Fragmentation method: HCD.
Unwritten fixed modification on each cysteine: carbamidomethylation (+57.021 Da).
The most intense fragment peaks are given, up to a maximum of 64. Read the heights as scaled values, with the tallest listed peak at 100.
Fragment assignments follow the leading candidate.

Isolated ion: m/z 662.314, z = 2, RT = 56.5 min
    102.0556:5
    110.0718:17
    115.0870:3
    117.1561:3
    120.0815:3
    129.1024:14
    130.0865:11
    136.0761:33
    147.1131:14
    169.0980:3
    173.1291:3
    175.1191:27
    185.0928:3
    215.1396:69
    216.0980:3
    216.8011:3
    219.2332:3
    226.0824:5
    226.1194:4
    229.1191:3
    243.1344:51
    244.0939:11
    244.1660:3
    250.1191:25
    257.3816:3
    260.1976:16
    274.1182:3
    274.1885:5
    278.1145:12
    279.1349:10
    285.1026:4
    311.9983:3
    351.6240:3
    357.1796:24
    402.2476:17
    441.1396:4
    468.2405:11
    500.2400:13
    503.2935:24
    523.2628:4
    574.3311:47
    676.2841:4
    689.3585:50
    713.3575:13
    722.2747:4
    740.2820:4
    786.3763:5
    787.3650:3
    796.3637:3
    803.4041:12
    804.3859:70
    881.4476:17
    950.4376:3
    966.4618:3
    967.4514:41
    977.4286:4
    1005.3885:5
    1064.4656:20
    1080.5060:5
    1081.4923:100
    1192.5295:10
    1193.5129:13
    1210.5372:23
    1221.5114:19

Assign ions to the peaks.
imm(E) 102.0556; imm(Y) 136.0761; y1 175.1191; a2 215.1396; EN-28 internal 216.0980; EN-18 internal 226.0824; b2 243.1344; EN internal 244.0939; NY-28 internal 250.1191; y2 274.1885; NY internal 278.1145; b3 357.1796; y3 402.2476; y4 503.2935; y5 574.3311; y6 689.3585; y7-18 786.3763; y7-17 787.3650; y7 804.3859; y8 967.4514; y9-17 1064.4656; y9 1081.4923; y10-18 1192.5295; y10-17 1193.5129; y10 1210.5372

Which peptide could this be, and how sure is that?
IENYN[Deamidated]DATQVR
Confidence: very strong, 99%

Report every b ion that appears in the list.
b2 and b3.

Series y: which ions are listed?
y1, y2, y3, y4, y5, y6, y7, y8, y9 and y10.